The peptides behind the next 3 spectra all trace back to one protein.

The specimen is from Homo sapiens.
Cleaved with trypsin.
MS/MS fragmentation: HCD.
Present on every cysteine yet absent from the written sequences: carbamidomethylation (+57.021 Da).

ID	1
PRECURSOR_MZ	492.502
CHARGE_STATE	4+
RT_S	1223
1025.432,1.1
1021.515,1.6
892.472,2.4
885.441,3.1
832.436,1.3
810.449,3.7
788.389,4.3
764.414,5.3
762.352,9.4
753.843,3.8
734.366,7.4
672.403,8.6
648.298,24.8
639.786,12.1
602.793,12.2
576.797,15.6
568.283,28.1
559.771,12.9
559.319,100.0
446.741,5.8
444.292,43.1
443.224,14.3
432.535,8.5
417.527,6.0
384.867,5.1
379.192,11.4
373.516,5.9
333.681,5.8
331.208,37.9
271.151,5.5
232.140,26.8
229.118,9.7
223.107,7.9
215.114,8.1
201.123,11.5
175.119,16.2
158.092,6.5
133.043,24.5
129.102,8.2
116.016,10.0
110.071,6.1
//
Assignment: NRHEKVQENCIDLVGR (secure, 99%)
Interpreted peaks:
y1	175.119
y2	232.140
y3	331.208
y4	444.292
y5	559.319
y6	672.403
y7	832.436
b2	271.151
b6	764.414
b7	892.472
b7(2+)	446.741
b8	1021.515
b9(2+)	568.283
b9(3+)	379.192
b10(2+)	648.298
b10(3+)	432.535
b12(2+)	762.352
y1-NH3	158.092
y2-NH3	215.114
b9-NH3(2+)	559.771
b10-NH3(2+)	639.786
b12-NH3(2+)	753.843
int ID-CO	201.123
int ID	229.118
immonium H	110.071
immonium C(cam)	133.043

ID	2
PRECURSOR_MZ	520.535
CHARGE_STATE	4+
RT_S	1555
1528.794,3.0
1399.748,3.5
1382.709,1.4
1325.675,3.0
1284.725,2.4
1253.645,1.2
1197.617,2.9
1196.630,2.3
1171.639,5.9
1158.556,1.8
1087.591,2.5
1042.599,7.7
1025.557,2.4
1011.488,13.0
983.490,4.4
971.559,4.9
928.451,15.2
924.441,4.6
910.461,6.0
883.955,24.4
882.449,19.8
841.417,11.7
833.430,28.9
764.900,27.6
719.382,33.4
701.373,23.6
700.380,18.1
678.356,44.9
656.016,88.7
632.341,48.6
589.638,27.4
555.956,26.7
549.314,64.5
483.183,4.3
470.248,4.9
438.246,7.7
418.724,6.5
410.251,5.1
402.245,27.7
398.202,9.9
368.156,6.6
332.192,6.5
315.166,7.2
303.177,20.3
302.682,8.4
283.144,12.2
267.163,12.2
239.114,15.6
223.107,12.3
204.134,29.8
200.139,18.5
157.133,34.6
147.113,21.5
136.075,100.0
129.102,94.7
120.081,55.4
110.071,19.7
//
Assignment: IAKTHEDIEAQIREIQGK (secure, 99%)
Interpreted peaks:
y1	147.113
y2	204.134
y3	332.192
y8	971.559
y9	1042.599
y10	1171.639
y11	1284.725
y12	1399.748
y12(2+)	700.380
y13	1528.794
y13(2+)	764.900
y14(2+)	833.430
y14(3+)	555.956
y15(2+)	883.955
y15(3+)	589.638
y16(3+)	632.341
y17(3+)	656.016
b7(2+)	398.202
y1-H2O	129.102
y3-NH3	315.166
b5-H2O(2+)	267.163
a2	157.133
int AK	200.139
int TH	239.114
int THE	368.156
int AKTH	438.246
int THED	483.183
immonium H	110.071

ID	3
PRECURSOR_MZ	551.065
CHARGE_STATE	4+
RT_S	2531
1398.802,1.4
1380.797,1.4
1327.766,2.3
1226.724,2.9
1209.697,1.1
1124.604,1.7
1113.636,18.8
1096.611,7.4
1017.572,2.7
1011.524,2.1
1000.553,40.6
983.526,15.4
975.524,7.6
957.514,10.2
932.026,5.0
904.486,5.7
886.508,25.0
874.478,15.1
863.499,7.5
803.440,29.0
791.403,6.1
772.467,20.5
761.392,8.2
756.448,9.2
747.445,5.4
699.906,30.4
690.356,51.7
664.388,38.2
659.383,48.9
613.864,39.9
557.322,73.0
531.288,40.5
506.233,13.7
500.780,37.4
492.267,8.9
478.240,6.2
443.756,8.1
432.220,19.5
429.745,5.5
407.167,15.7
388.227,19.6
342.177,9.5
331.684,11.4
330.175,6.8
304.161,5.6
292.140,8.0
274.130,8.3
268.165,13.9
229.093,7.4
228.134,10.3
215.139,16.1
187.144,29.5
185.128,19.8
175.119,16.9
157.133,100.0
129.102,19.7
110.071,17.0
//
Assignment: AIGPHDVLATLLNNLKVQER (secure, 99%)
Interpreted peaks:
y1	175.119
y2	304.161
y3	432.220
y4	531.288
y5	659.383
y6	772.467
y7	886.508
y7(2+)	443.756
y8	1000.553
y8(2+)	500.780
y9	1113.636
y9(2+)	557.322
y10	1226.724
y10(2+)	613.864
y11	1327.766
y11(2+)	664.388
y12	1398.802
y12(2+)	699.906
y13(2+)	756.448
y15(2+)	863.499
y16(2+)	932.026
b2	185.128
b7	690.356
b8	803.440
b9	874.478
b10	975.524
y8-NH3	983.526
y8-NH3(2+)	492.267
y9-NH3	1096.611
y10-NH3	1209.697
y12-H2O	1380.797
y13-H2O(2+)	747.445
b10-H2O	957.514
a2	157.133
int TL-CO	187.144
int TL	215.139
int LN	228.134
int NN	229.093
int IGP	268.165
int GPH	292.140
int LNN	342.177
int GPHD	407.167
immonium H	110.071

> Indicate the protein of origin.
Splicing factor 3B subunit 1 (SF3B1, O75533).

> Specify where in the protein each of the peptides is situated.
IAKTHEDIEAQIREIQGK (4-21), NRHEKVQENCIDLVGR (1026-1041), AIGPHDVLATLLNNLKVQER (1087-1106).

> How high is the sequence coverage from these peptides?
Residue count: 54 covered of 1304 total (4%).